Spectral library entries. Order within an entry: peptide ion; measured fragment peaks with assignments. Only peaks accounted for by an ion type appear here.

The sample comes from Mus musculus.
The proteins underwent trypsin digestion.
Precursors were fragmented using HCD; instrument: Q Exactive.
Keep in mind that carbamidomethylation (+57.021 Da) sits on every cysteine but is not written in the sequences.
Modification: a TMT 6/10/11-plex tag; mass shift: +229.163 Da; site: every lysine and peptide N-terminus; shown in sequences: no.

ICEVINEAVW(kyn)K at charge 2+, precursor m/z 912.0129
230.171 100 tag ion
244.093 2 int. NE
290.082 2 int. CE
315.259 9 a1
343.255 18 b1
376.277 24 y1
389.149 2 int. CEV
475.291 2 a2
503.288 6 b2
549.323 8 y2-17
566.352 16 y2
604.335 10 a3
632.327 28 b3
665.417 5 y3
703.402 5 a4
731.396 17 b4
736.455 6 y4
844.480 7 b5
865.495 3 y5
979.540 5 y6
1087.564 5 b7
1158.601 6 b8
Confidence: 0.90

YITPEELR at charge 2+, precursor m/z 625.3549
102.056 7 immonium E
112.087 10 immonium R-17
136.076 5 immonium Y
157.109 4 y1-18
158.093 24 y1-17
175.119 81 y1
197.129 3 int. IT-18
199.108 8 int. TP
215.139 5 int. IT
227.103 16 int. PE
230.170 97 tag ion
271.177 14 y2-17
288.203 100 y2
328.150 4 int. TPE
356.145 19 int. PEE
365.239 25 a1
393.234 57 b1
399.236 3 y3-18
417.246 16 y3
469.230 7 int. PEEL
478.323 11 a2
506.318 42 b2
579.371 5 a3
589.356 9 b3-18
607.366 52 b3
643.342 12 y5
744.388 5 y6
805.465 7 a5
833.462 19 b5
857.474 14 y7
934.511 6 a6
962.505 19 b6
Confidence: 0.99